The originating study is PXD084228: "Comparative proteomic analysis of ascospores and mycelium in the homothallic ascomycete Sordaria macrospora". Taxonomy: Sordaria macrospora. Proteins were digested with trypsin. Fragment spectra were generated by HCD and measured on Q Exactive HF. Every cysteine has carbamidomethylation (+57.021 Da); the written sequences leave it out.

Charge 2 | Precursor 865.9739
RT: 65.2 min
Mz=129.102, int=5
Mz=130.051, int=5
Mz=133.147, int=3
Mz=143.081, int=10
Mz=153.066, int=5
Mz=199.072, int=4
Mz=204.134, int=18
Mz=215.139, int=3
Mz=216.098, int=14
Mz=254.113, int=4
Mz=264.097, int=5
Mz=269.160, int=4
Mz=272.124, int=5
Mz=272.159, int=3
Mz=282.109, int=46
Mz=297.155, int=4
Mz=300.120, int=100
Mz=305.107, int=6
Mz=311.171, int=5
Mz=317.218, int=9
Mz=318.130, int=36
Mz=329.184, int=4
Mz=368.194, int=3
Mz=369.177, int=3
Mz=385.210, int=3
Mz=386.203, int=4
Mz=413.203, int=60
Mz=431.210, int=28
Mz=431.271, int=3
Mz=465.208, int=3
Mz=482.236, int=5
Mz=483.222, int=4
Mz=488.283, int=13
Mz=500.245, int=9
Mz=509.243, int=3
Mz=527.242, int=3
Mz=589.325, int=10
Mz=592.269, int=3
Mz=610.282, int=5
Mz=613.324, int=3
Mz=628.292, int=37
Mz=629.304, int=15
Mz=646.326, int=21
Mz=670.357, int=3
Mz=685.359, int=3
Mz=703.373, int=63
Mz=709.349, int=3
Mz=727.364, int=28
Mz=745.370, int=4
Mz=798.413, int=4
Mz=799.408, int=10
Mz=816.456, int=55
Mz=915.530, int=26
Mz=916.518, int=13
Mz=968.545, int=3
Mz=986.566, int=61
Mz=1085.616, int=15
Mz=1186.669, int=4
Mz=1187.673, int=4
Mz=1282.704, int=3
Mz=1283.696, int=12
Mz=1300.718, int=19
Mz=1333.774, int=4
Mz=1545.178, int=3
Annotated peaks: 129.102 (y1-H2O) | 130.051 (b1) | 199.072 (b2-H2O) | 204.134 (y2) | 215.139 (int. TI) | 216.098 (int. NT) | 272.159 (int. TVA) | 300.120 (b3-H2O) | 311.171 (int. TIN-H2O) | 317.218 (y3) | 318.130 (b3) | 329.184 (int. TIN) | 386.203 (int. NTVA) | 413.203 (b4-H2O) | 431.210 (b4) | 488.283 (y5) | 527.242 (b5-H2O) | 589.325 (y6) | 628.292 (b6-H2O) | 685.359 (y8-H2O) | 703.373 (y8) | 727.364 (b7-H2O) | 745.370 (b7) | 798.413 (b8-H2O) | 816.456 (y9) | 915.530 (y10) | 968.545 (y11-H2O) | 986.566 (y11) | 1085.616 (y12) | 1186.669 (y13) | 1187.673 (y13 isotope) | 1282.704 (y14-H2O) | 1283.696 (y14-NH3) | 1300.718 (y14)
Peptide candidates: {"(ac)-SSTINTVAVLGGTGNLGK": "high, 99%"}
Molecular formula: C73H127N21O27 | Matched intensity: 76% | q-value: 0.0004 | From protein: NmrA-like domain-containing protein (SMACR_07474, A0A8S8ZJ84) | Position in protein: 2-19 | Neutral mass: 1729.933 Da